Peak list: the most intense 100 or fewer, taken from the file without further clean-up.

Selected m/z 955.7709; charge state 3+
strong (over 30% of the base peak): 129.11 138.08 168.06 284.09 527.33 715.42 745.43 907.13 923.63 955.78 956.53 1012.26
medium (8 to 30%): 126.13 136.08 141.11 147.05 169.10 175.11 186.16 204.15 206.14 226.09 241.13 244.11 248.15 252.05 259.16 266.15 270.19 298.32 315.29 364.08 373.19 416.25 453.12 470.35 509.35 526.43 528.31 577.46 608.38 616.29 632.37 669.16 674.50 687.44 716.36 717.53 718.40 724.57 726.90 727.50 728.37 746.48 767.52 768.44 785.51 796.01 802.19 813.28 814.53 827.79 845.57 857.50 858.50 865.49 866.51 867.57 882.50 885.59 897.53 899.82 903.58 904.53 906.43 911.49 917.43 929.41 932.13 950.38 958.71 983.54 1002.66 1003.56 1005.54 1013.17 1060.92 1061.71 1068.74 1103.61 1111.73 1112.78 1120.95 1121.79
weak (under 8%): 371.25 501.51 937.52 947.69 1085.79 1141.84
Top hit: APPQTHLPSGASSGTGSASATHGGGS[+79.9663]PPGTR
Confidence in the match: 95%
Calculated monoisotopic mass: 2864.2839 Da
Error: +2.4 ppm
Share of listed intensity explained: 26%
Bond coverage: 9 of 30
Observed mass: 2864.291 Da
Fragment ions:
141.11,a2
175.11,y1
248.15,b3-H2O or b5++
266.15,b3
373.19,b7++
501.51,y10++
509.35,y5-H2O
527.33,y5
528.31,y5 M+1
632.37,b6
745.43,b7
746.48,b7 M+1
767.52,b17++ or y9-H3PO4
865.49,y9
904.53,y10-H3PO4
911.49,b9-H2O
929.41,b9
1005.54,y11-H3PO4
1012.26,y23++ or y24-H3PO4++
1060.92,y24++
1103.61,y11

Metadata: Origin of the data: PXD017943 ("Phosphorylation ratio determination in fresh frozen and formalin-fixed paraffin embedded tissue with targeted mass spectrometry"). Taxonomy: Homo sapiens. Sample details: material: fresh frozen brain tissue; clinical group: normal brain. Spectra were acquired on Orbitrap Fusion Lumos. Fragment tolerance: 0.5 m/z.